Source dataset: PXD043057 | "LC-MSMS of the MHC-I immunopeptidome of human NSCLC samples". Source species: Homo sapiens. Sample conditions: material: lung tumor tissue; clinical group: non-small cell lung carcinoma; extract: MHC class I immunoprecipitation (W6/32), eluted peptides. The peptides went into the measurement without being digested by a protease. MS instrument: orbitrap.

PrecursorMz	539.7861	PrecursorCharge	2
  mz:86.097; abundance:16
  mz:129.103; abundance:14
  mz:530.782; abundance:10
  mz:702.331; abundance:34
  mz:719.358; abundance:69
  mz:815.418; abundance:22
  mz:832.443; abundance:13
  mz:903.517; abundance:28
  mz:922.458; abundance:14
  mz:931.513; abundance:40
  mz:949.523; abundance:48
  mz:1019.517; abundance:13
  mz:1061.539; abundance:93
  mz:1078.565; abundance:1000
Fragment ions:
922.458 → y8+
719.358 → b6+
832.443 → b7+ +I
931.513 → b8+ +V
702.331 → b6-NH3+
815.418 → b7-NH3+
903.517 → a8+
530.782 → prec-H2O++
1078.565 → prec+
86.097 → imm(L/I)
Sequence: RAYGRDIVE
Est. probability: 99%
Alternatives: -
PTMs: none
Elemental formula: C46H75N15O15
Calculated monoisotopic mass: 1077.5567 Da
Precursor error: +0.9 ppm
Intensity explained: 88%
Cleavages seen: 4 of 8
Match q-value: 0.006
Neutral mass: 1077.558 Da
Order not shown by the fragments: A2-D6